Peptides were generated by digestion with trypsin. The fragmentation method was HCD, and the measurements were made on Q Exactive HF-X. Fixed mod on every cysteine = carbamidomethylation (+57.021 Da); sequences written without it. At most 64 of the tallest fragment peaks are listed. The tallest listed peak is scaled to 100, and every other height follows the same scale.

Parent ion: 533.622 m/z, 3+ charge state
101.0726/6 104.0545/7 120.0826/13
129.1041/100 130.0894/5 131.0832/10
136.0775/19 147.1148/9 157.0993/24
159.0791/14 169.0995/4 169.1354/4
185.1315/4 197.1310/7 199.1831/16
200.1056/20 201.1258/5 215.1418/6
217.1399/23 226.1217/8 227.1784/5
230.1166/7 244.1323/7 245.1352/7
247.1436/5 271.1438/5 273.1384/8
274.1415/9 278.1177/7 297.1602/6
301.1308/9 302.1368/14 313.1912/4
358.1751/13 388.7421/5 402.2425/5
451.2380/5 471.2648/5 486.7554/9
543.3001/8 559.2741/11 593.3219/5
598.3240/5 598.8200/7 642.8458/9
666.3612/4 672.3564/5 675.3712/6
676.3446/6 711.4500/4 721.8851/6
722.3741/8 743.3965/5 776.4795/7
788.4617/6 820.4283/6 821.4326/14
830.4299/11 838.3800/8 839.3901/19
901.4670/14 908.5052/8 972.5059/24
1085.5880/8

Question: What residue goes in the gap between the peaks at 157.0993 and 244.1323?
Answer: The observed gap, 87.0330, agrees with the residue mass of serine (S), 87.0320.

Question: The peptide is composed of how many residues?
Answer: The peptide has 16 residues.

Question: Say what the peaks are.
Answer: 101.07 is Imm-Q; 104.05 is Imm-M; 129.10 is a2; 130.09 is y1-NH3; 131.08 is int SA-CO; 147.11 is y1; 157.10 is b2; 159.08 is int SA; 185.13 is int IA; 200.11 is int AQ; 226.12 is b3-H2O; 230.12 is int SAA; 244.13 is b3; 271.14 is int AAQ; 297.16 is b4-H2O; 313.19 is int AQI; 358.18 is int SAAQ; 451.24 is y8²⁺; 486.76 is y9²⁺; 543.30 is y10²⁺; 559.27 is y4; 598.32 is y11-H2O²⁺; 598.82 is y11-NH3²⁺; 642.85 is y12²⁺; 672.36 is y5; 721.89 is y14²⁺; 743.40 is y6; 830.43 is y7; 901.47 is y8; 908.51 is y9-CH4SO; 972.51 is y9; 1085.59 is y10

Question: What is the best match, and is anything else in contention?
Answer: GVSAAQIAASAIHQM[Oxidation]K
ID confidence: 99%

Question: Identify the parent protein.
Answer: M20/M25/M40 family metallo-hydrolase (RAK27_06580, A0AAW9K1W3, Carnobacterium maltaromaticum), residues 201 to 216.

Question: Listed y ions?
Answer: y1, y4, y5, y6, y7, y8, y9, y10, y12 and y14.

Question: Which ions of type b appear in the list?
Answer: b2 and b3.

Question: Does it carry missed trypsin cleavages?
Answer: None.